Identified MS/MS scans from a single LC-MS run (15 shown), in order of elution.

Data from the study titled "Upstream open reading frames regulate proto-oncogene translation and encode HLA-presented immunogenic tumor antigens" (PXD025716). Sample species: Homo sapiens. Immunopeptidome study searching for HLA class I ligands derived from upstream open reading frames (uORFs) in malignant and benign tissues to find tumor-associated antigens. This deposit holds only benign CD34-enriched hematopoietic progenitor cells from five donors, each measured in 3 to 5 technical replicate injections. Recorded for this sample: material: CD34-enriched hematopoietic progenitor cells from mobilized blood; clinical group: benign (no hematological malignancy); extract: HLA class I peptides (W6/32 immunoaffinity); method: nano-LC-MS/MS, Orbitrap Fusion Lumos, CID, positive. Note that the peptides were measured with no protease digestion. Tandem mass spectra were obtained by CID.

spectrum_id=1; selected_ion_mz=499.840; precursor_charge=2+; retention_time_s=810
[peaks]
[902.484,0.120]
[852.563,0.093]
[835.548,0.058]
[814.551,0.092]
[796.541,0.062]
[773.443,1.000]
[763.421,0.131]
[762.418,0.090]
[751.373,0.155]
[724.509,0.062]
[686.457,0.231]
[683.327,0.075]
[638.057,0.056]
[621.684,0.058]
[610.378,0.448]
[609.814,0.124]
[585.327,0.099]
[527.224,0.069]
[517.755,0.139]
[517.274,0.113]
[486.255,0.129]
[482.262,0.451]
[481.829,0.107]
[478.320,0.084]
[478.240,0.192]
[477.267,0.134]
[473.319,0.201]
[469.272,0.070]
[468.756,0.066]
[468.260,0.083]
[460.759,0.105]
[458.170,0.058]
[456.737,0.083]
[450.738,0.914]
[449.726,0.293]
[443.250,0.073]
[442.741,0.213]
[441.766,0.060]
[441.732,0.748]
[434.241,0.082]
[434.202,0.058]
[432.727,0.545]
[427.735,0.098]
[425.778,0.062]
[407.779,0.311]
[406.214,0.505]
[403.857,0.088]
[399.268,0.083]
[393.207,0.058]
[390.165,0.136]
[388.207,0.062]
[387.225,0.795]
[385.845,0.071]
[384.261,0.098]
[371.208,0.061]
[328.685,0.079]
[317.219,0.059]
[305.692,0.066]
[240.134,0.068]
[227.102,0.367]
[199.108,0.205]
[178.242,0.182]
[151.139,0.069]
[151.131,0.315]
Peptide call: ALKAKVIQK
Confidence: 0.90
Other candidates: none found
Mods: none
Intensity explained: 9%
Interpreted peaks:
- b4, 384.261
- y7-NH3^2, 399.268
- y7^2, 407.779
- y6, 686.457
- b7, 724.509
- y7, 814.551
- b8-NH3, 835.548
- b8, 852.563

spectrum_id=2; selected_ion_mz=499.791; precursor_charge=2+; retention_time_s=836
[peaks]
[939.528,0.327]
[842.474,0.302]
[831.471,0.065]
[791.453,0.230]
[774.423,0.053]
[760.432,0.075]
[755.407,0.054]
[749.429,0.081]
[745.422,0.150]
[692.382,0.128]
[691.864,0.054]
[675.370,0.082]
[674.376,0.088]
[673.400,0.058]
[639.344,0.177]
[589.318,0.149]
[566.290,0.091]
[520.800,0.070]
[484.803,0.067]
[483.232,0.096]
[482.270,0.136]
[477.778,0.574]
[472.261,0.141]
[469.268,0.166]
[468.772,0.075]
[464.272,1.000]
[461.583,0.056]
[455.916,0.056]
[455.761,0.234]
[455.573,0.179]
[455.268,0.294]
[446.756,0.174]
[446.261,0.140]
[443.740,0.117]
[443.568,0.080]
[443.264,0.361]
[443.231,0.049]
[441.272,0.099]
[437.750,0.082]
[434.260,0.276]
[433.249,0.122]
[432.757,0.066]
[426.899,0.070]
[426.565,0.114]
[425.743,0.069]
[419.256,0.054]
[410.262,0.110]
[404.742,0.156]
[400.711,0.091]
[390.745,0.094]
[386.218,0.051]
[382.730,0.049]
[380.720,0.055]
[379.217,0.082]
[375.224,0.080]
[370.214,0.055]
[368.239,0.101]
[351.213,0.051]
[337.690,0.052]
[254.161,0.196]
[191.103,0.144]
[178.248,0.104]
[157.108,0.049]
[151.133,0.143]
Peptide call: RPRPTTVTA
Confidence: 0.85
Other candidates: none found
Mods: none
Intensity explained: 25%
Interpreted peaks:
- y2, 191.103
- b2, 254.161
- internal-PRP, 351.213
- b7^2, 404.742
- b3, 410.262
- b8-H2O^2, 446.261
- b8-NH3^2, 446.756
- b8^2, 455.268
- y6, 589.318
- b6-NH3, 692.382
- y7, 745.422
- b7-NH3, 791.453
- y8, 842.474

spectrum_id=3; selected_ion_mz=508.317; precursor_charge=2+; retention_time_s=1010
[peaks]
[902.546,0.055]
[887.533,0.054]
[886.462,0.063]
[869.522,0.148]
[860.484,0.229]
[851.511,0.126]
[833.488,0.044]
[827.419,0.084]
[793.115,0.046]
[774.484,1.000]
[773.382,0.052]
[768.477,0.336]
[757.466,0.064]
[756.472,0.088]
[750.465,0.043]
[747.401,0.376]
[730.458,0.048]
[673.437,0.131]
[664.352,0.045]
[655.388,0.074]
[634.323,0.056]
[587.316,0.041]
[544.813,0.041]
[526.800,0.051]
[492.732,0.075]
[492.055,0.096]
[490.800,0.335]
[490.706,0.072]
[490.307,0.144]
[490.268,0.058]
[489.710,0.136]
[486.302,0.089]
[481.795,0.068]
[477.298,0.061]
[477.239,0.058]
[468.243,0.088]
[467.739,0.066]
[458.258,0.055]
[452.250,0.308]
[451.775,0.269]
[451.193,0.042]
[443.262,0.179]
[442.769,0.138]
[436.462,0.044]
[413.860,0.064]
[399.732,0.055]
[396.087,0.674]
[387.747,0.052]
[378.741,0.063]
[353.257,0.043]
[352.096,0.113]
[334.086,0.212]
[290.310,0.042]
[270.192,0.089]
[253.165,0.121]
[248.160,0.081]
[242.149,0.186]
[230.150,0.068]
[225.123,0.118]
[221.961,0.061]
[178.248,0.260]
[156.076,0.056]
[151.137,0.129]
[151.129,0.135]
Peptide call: IQTGRVLTK
Confidence: 0.99
Other candidates: none found
Mods: none
Intensity explained: 39%
Interpreted peaks:
- b2-NH3, 225.123
- y2-H2O, 230.150
- b2, 242.149
- y2, 248.160
- y7-H2O^2, 378.741
- y7^2, 387.747
- y8-H2O^2, 442.769
- y8-NH3^2, 443.262
- y8^2, 451.775
- b6, 655.388
- y6, 673.437
- b7-H2O, 750.465
- y7-H2O, 756.472
- y7-NH3, 757.466
- b7, 768.477
- y7, 774.484
- b8-H2O, 851.511
- b8, 869.522
- y8, 902.546

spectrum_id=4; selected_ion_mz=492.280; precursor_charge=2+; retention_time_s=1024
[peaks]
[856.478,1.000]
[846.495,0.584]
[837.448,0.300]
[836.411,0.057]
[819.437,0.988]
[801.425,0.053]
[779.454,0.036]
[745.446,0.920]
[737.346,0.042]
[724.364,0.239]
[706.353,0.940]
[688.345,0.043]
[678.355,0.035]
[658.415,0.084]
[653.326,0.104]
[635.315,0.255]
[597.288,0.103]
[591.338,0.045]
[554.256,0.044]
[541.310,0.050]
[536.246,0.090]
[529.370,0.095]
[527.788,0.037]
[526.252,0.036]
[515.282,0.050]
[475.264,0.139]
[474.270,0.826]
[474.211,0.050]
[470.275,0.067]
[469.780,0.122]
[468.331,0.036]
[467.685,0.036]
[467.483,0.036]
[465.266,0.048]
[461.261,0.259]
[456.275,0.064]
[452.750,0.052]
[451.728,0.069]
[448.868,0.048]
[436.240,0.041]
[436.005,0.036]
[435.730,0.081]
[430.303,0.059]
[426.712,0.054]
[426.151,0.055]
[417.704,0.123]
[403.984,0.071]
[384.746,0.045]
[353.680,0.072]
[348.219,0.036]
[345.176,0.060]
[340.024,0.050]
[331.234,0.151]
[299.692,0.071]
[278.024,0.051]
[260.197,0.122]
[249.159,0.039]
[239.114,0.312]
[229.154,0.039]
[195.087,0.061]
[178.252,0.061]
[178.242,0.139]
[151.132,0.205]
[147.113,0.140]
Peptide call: HTSEVVAIK
Confidence: 0.99
Other candidates: none found
Mods: none
Intensity explained: 54%
Interpreted peaks:
- y1, 147.113
- b2, 239.114
- y2, 260.197
- y3, 331.234
- b7-H2O^2, 353.680
- y4, 430.303
- y5, 529.370
- b5-H2O, 536.246
- b5, 554.256
- b6-H2O, 635.315
- b6, 653.326
- y6, 658.415
- b7-H2O, 706.353
- b7, 724.364
- y7, 745.446
- b8-H2O, 819.437
- b8, 837.448
- y8, 846.495

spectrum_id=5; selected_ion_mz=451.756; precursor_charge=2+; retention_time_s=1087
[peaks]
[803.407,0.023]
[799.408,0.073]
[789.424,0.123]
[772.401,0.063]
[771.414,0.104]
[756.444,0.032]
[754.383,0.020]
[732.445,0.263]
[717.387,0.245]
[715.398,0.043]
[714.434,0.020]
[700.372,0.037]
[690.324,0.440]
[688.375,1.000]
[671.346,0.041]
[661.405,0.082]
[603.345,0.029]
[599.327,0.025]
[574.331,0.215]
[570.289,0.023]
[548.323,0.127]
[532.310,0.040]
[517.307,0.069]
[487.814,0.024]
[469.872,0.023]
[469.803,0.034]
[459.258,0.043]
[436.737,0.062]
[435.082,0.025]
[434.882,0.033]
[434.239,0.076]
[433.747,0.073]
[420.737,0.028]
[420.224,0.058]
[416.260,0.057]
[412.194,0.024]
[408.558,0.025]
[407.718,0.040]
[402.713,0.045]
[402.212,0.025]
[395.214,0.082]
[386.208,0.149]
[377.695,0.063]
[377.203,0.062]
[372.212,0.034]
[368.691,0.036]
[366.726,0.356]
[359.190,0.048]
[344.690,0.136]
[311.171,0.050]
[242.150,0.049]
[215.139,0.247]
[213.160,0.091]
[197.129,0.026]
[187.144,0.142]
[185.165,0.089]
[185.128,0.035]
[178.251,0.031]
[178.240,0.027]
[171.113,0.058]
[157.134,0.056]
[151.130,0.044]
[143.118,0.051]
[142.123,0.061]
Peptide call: ITNGGRTAL
Confidence: 0.90
Other candidates: LTNTNRAL, probability 0.10
Mods: none
Intensity explained: 46%
Interpreted peaks, taking the likeliest candidate:
- y2-H2O, 185.128
- a2, 187.144
- b2-H2O, 197.129
- b2, 215.139
- b3-H2O, 311.171
- y7^2, 344.690
- b8-H2O^2, 377.203
- b8-NH3^2, 377.695
- b4, 386.208
- y8^2, 395.214
- y5, 517.307
- y6, 574.331
- b6, 599.327
- y7-NH3, 671.346
- y7, 688.375
- b7, 700.372
- b8-NH3, 754.383
- b8, 771.414
- y8-NH3, 772.401
- y8, 789.424

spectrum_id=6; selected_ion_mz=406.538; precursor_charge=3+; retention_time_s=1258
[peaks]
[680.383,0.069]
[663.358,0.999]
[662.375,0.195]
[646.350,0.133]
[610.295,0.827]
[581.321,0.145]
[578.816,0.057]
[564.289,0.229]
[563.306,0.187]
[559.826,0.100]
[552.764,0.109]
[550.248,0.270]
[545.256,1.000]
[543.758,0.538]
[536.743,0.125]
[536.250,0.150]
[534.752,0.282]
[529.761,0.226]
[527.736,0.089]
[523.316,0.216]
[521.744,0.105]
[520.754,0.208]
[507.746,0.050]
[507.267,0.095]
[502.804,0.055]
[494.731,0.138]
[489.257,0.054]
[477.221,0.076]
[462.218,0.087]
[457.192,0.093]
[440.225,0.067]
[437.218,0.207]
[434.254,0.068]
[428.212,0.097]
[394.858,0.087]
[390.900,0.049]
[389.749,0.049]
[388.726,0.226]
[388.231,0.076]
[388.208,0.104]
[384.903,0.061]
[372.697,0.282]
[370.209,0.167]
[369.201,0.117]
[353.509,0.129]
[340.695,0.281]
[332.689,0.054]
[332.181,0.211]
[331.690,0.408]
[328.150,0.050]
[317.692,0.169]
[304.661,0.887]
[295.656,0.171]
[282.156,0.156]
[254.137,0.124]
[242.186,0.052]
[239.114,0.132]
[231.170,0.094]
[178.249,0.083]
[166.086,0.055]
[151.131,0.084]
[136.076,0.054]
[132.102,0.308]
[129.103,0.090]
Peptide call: KTDEYFRMK
Confidence: 0.99
Other candidates: none found
Mods: none
Intensity explained: 22%
Interpreted peaks:
- y1-H2O, 129.103
- immonium Y, 136.076
- b3-NH3, 328.150
- y5^2, 372.697
- y6-H2O^2, 428.212
- y3, 434.254
- y6^2, 437.218
- b4-NH3, 457.192
- b7-NH3^2, 462.218
- y7^2, 494.731
- b8-NH3^2, 527.736
- b8^2, 536.250
- y8-NH3^2, 536.743
- y8^2, 545.256
- y4, 581.321

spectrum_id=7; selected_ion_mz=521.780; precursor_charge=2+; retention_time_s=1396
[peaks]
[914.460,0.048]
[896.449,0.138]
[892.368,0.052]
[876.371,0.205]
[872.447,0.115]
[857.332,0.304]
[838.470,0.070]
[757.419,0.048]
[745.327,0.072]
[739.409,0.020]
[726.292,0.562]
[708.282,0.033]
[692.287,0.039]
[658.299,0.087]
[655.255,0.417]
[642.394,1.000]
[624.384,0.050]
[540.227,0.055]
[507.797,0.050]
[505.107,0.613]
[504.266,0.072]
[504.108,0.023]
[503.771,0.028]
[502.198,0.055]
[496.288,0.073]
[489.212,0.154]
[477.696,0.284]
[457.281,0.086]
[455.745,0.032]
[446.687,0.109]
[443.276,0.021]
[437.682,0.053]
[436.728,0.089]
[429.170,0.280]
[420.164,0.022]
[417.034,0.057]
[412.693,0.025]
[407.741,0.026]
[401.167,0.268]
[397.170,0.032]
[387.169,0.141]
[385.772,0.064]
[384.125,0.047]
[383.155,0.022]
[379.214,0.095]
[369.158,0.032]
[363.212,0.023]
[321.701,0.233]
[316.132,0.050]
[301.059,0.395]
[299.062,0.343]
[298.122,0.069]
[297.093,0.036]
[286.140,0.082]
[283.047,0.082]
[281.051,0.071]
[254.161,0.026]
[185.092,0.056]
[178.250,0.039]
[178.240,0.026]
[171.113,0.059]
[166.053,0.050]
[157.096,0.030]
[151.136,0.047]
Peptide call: GLDDPRLEK
Confidence: 0.99
Other candidates: none found
Mods: none
Intensity explained: 29%
Interpreted peaks:
- b2, 171.113
- b3, 286.140
- y5^2, 321.701
- y6^2, 379.214
- b4-H2O, 383.155
- b4, 401.167
- y7^2, 436.728
- internal-PRLE, 496.288
- y5-H2O, 624.384
- y5, 642.394
- y6-H2O, 739.409
- y6, 757.419
- y7, 872.447
- b8, 896.449
Looks chimeric with: SPMADRSMM(ox) [z=2] - y1 166.053, b2 185.092, y2 297.093, b3 316.132, y3 384.125, b4 387.169, b5 502.198, y4 540.227, y5 655.255, b6 658.299, y6 726.292, b7 745.327, y7 857.332, b8 876.371

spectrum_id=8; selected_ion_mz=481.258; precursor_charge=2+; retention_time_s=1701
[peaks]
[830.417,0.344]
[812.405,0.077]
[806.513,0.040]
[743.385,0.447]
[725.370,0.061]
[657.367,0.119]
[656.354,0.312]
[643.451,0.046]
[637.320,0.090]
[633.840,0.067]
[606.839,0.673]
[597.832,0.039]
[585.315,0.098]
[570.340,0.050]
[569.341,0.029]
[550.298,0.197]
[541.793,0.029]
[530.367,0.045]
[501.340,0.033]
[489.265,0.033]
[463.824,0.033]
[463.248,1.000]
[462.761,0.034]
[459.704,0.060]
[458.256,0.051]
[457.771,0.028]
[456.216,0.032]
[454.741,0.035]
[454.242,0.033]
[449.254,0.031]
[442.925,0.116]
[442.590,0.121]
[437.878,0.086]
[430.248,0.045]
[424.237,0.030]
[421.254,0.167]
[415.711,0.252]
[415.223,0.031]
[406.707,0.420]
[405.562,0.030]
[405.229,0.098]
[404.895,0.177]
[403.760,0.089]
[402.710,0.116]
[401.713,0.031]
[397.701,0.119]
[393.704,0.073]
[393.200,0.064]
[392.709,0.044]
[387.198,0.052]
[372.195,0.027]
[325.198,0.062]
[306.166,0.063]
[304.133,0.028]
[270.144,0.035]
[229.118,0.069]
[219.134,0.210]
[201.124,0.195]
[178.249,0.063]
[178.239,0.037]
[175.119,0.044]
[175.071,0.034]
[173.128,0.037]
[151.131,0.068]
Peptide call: APRPYASSL
Confidence: 0.99
Other candidates: none found
Mods: none
Intensity explained: 38%
Interpreted peaks:
- y2-H2O, 201.124
- y2, 219.134
- y3, 306.166
- b3, 325.198
- b7^2, 372.195
- b4-NH3, 405.229
- b8-H2O^2, 406.707
- b8^2, 415.711
- b5, 585.315
- y6, 637.320
- b6, 656.354
- b7-H2O, 725.370
- b7, 743.385
- b8-H2O, 812.405
- b8, 830.417

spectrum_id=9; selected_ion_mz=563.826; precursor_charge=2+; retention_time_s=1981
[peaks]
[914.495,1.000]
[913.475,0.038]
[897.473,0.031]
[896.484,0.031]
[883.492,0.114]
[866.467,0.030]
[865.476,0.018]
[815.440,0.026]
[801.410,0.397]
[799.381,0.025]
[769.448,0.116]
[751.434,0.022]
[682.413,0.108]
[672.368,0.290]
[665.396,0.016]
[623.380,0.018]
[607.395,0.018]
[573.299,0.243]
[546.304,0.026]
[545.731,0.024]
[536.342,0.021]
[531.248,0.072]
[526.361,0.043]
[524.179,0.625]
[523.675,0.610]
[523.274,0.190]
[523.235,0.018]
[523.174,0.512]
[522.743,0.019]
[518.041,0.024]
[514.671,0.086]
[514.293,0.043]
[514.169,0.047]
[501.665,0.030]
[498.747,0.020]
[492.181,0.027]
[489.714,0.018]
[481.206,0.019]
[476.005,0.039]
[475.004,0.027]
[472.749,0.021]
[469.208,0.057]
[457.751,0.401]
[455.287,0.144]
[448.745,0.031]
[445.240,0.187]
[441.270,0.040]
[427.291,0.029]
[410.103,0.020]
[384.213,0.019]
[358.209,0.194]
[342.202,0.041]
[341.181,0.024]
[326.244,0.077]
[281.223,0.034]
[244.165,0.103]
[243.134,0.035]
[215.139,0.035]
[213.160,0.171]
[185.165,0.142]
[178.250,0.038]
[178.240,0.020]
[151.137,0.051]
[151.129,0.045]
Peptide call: VILEVQSNPK
Confidence: 0.99
Other candidates: none found
Mods: none
Intensity explained: 58%
Interpreted peaks:
- a2, 185.165
- b2, 213.160
- internal-LE-CO, 215.139
- internal-LE, 243.134
- y2, 244.165
- b3, 326.244
- y3-NH3, 341.181
- internal-LEV, 342.202
- y3, 358.209
- a4, 427.291
- y4, 445.240
- y8-H2O^2, 448.745
- b4, 455.287
- y8^2, 457.751
- y9^2, 514.293
- b5-H2O, 536.342
- y5, 573.299
- y6, 672.368
- b6, 682.413
- b7-H2O, 751.434
- b7, 769.448
- y7, 801.410
- b8-H2O, 865.476
- b8-NH3, 866.467
- b8, 883.492
- y8-H2O, 896.484
- y8-NH3, 897.473
- y8, 914.495

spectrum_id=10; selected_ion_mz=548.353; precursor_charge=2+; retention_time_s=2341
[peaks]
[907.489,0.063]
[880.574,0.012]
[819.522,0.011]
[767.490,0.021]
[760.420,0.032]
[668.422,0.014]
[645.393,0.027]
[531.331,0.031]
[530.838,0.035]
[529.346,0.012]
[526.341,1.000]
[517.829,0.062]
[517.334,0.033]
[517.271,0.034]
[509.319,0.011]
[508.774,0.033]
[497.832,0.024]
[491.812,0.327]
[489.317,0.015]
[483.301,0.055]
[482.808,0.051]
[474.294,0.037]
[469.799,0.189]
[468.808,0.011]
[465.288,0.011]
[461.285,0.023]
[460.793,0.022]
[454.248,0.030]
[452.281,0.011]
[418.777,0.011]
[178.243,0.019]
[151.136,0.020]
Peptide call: TPLVRRLQL
Confidence: 0.90
Other candidates: none found
Mods: none
Intensity explained: 9%
Interpreted peaks:
- b7^2, 418.777
- b8-NH3^2, 474.294
- b8^2, 482.808
- y8-NH3^2, 489.317
- y8^2, 497.832
- y4, 529.346
- y5-NH3, 668.422
- y6-NH3, 767.490
- b7-NH3, 819.522
- y7-NH3, 880.574

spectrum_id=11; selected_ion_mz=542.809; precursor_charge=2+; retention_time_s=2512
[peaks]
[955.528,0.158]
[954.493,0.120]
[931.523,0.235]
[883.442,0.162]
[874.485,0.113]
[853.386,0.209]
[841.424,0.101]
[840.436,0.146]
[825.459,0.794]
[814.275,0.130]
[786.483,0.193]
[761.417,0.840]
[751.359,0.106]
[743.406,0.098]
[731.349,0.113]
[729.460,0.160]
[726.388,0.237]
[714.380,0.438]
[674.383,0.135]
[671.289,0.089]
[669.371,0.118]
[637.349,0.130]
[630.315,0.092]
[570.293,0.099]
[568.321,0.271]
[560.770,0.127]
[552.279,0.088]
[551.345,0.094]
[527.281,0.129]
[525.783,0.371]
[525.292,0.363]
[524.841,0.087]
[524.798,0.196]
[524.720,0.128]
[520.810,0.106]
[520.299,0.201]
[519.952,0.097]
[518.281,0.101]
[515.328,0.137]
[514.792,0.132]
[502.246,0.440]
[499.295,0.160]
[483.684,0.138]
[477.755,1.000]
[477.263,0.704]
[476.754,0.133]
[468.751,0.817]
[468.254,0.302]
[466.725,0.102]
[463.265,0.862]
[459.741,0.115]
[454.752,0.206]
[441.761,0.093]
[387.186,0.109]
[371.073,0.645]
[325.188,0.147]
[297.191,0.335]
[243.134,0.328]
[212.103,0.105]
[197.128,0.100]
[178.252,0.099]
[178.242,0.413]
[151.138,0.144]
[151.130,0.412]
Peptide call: GPGLSRTGVEL-(amid)
Confidence: 0.99
Other candidates: none found
Mods: amidation on the C-terminus
Intensity explained: 27%
Interpreted peaks:
- b3, 212.103
- a4, 297.191
- b4, 325.188
- internal-TGVE, 387.186
- b10-H2O^2, 468.751
- b10^2, 477.755
- b6, 568.321
- b7, 669.371
- b8, 726.388
- y7-NH3, 743.406
- b9, 825.459
- b10, 954.493
Looks chimeric with: SPNGTIRNIL [z=2] - y4 515.328, b6 570.293, y6 729.460, y7 786.483, b8 840.436

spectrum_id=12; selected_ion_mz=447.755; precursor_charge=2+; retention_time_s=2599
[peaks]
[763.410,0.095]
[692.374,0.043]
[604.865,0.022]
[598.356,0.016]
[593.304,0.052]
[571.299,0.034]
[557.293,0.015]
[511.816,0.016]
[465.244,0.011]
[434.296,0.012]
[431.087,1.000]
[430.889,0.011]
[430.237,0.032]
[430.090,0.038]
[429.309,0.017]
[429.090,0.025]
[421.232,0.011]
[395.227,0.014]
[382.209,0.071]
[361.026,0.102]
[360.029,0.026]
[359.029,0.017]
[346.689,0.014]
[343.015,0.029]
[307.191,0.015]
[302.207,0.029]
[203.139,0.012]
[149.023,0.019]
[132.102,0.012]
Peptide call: APQPAQVAL
Confidence: 0.90
Other candidates: none found
Mods: none
Intensity explained: 15%
Interpreted peaks:
- y1, 132.102
- y2, 203.139
- y3, 302.207
- b5, 465.244
- b6, 593.304
- y6, 598.356
- b7, 692.374
- b8, 763.410

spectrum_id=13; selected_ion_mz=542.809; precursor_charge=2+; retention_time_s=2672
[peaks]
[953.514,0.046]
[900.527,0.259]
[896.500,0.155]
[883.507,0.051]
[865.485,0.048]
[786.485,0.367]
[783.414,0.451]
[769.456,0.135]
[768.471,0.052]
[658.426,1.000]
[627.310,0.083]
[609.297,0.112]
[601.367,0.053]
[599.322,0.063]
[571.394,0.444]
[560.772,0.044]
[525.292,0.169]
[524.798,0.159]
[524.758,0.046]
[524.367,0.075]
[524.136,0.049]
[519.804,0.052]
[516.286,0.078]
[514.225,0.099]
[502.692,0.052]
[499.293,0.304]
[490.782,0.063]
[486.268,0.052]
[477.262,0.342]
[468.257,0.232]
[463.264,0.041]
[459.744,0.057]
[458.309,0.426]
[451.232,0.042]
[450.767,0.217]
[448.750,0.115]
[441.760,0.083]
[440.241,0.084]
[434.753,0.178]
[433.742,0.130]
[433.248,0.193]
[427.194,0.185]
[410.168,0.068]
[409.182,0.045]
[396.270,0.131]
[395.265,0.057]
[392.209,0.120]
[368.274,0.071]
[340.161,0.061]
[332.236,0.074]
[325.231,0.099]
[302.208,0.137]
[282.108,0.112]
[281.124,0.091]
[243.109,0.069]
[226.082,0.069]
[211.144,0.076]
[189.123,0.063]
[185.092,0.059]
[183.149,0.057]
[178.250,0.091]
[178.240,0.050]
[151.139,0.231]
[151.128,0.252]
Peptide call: SPNQSLRLGL
Confidence: 0.99
Other candidates: none found
Mods: none
Intensity explained: 68%
Interpreted peaks:
- b2, 185.092
- y2, 189.123
- internal-NQ, 243.109
- b3-H2O, 281.124
- b3-NH3, 282.108
- y3, 302.208
- internal-PNQ, 340.161
- b7^2, 392.209
- b4-H2O, 409.182
- b4-NH3, 410.168
- b4, 427.194
- b8-NH3^2, 440.241
- y8-H2O^2, 441.760
- b8^2, 448.750
- y8^2, 450.767
- y4, 458.309
- b9-H2O^2, 468.257
- b9^2, 477.262
- y9-NH3^2, 490.782
- y9^2, 499.293
- b5, 514.225
- y5, 571.394
- b6-H2O, 609.297
- b6, 627.310
- y6, 658.426
- y7-H2O, 768.471
- y7-NH3, 769.456
- b7, 783.414
- y7, 786.485
- y8-NH3, 883.507
- b8, 896.500
- y8, 900.527
- b9, 953.514

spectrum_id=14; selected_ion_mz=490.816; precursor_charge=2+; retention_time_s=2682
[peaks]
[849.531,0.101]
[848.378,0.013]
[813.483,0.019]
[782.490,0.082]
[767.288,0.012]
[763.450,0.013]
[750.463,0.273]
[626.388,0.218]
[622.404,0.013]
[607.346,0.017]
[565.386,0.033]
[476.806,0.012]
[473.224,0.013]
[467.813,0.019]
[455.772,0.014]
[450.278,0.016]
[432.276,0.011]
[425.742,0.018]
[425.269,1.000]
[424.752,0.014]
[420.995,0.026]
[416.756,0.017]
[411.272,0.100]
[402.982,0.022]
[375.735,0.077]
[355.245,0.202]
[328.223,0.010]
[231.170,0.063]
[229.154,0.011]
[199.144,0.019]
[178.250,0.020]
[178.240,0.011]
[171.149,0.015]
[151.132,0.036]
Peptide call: VVRPLGQVL
Confidence: 0.99
Other candidates: none found
Mods: none
Intensity explained: 83%
Interpreted peaks:
- a2, 171.149
- b2, 199.144
- y2, 231.170
- b3, 355.245
- b7^2, 375.735
- b8-NH3^2, 416.756
- b8^2, 425.269
- b5, 565.386
- b6, 622.404
- y6, 626.388
- b7, 750.463
- y7, 782.490
- b8, 849.531

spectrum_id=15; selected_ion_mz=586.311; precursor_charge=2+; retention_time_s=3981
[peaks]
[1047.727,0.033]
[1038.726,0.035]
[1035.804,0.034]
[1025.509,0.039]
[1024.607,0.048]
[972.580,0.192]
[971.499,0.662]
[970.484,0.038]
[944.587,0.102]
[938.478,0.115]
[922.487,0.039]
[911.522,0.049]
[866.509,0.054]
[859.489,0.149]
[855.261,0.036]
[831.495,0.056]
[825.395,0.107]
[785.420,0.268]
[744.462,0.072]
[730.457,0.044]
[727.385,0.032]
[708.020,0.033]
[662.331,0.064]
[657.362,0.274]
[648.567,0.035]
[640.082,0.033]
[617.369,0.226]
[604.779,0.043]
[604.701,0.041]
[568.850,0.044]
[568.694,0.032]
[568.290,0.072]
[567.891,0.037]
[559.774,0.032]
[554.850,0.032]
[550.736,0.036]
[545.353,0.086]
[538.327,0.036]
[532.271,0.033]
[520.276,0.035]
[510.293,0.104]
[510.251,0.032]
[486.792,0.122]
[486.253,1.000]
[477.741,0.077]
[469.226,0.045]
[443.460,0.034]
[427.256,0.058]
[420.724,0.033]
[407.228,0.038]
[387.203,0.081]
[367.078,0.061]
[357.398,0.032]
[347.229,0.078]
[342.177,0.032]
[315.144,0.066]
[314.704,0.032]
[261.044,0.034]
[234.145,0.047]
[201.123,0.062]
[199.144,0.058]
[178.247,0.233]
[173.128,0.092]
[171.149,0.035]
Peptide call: SLWQFYLSK
Confidence: 0.99
Other candidates: none found
Mods: none
Intensity explained: 53%
Interpreted peaks:
- a2, 173.128
- b2, 201.123
- y2, 234.145
- internal-WQ, 315.144
- y3, 347.229
- b3, 387.203
- y7-NH3^2, 477.741
- y7^2, 486.253
- y4, 510.293
- y5, 657.362
- b5, 662.331
- y6, 785.420
- b6, 825.395
- b7, 938.478
- y7, 971.499
- b8, 1025.509